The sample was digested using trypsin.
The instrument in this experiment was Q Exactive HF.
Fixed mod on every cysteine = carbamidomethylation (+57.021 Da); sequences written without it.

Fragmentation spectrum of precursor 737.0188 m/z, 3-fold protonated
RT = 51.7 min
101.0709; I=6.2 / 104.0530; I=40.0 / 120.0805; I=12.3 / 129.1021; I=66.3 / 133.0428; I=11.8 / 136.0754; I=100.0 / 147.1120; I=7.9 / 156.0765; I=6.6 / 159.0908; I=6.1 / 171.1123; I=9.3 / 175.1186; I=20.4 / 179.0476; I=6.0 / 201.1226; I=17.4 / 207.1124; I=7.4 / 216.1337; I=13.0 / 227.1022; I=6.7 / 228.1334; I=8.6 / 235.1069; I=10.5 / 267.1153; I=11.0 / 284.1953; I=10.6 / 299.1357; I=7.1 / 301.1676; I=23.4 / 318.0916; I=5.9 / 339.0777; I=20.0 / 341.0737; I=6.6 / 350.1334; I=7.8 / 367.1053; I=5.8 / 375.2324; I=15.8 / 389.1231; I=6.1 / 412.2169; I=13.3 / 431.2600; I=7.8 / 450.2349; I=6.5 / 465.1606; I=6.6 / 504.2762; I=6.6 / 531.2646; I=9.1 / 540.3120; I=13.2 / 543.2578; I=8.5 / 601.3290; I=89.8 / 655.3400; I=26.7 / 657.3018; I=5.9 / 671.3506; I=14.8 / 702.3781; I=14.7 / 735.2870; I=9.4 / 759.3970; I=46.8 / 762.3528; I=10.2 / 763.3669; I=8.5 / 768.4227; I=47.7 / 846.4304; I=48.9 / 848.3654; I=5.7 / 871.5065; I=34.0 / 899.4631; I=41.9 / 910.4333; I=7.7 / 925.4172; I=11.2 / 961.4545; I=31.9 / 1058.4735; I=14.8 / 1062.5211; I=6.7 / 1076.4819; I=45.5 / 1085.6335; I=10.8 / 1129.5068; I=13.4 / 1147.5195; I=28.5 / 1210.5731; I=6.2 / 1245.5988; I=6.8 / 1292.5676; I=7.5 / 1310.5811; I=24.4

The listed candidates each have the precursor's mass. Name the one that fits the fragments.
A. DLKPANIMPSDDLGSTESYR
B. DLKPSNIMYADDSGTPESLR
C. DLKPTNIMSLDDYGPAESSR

Answer: B (DLKPSNIMYADDSGTPESLR).

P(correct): 99%
Interpreted peaks:
| m/z | ion |
|---|---|
| 104.05 | imm. M |
| 136.08 | imm. Y |
| 175.12 | y1 |
| 201.12 | a2 |
| 207.11 | int YA-CO |
| 227.10 | int PE |
| 228.13 | int NI |
| 235.11 | int YA |
| 299.14 | int PSN |
| 301.17 | y5++ |
| 318.09 | int DDS |
| 350.13 | int YAD |
| 375.23 | y3 |
| 412.22 | int PSNI |
| 450.23 | b8++ |
| 465.16 | int YADD |
| 504.28 | y4 |
| 543.26 | int PSNIM |
| 601.33 | y5 |
| 655.34 | b6 |
| 702.38 | y6 |
| 759.40 | y7 |
| 768.42 | b7 |
| 846.43 | y8 |
| 899.46 | b8 |
| 961.45 | y9 |
| 1058.47 | y10-H2O |
| 1062.52 | b9 |
| 1076.48 | y10 |
| 1129.51 | y11-H2O |
| 1147.52 | y11 |
| 1292.57 | y12-H2O |
| 1310.58 | y12 |